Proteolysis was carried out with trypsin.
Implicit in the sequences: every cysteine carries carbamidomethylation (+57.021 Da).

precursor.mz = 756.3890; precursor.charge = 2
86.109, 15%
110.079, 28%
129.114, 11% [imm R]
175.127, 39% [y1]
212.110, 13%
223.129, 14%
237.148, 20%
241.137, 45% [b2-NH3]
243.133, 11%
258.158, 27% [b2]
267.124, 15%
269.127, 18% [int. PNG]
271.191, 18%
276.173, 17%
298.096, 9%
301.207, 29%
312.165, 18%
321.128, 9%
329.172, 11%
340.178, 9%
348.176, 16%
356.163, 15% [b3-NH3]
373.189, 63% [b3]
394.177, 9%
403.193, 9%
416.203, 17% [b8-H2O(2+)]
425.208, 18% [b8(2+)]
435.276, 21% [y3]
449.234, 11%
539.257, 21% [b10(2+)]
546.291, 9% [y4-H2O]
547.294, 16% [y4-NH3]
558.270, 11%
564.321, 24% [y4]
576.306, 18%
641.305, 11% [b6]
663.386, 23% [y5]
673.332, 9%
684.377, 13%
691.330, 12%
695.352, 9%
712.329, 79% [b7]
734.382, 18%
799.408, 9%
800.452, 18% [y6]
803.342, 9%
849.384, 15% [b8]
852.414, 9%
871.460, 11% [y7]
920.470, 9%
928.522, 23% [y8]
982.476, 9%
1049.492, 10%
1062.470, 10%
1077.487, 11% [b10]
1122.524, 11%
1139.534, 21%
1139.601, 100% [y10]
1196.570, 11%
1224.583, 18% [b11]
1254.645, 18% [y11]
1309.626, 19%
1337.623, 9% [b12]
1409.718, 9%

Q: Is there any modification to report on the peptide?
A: The answer is no.

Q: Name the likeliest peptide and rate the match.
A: {"TRDPNGAHVEFLR": 0.99}

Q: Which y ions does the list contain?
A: y1, y3, y4, y5, y6, y7, y8, y10 and y11.

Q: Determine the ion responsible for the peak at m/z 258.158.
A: The m/z 258.158 peak is b2, meaning the first 2 residues (TR), charge 1+.